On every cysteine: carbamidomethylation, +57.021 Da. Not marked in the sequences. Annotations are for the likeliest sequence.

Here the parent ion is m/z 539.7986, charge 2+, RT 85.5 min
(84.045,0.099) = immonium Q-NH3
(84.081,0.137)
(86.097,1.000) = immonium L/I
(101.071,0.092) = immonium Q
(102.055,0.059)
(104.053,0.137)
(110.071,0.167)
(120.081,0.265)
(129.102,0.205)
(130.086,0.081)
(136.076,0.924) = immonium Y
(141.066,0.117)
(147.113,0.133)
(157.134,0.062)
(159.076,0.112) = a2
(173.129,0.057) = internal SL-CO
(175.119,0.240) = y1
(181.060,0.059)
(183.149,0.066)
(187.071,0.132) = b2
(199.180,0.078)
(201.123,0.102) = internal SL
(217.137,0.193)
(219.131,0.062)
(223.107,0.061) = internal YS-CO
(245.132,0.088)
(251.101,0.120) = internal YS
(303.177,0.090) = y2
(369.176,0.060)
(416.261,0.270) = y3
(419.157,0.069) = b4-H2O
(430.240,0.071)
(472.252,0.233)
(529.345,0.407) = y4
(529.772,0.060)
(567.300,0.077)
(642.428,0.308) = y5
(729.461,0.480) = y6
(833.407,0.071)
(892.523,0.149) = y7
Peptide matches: {"ADYSLILQR": "99%"}
Mods: none
Mass error: +0.7 ppm
Share of listed intensity explained: 66%
Bonds covered: 7 of 8
Source protein: Formin-binding protein 1 (Fnbp1, Q80TY0)
Location: 188-196
Species: Mus musculus
Observed mass: 1077.583 Da

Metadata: Organism(s): Mus musculus. Sample conditions: material: whole brain; genotype: microglia-specific Grb2 knockout (Cx3cr1-Cre Grb2 fl/fl); health: hydrocephalus. Proteins were proteolysed with trypsin. MS instrument: Q Exactive Plus | fragmentation: HCD.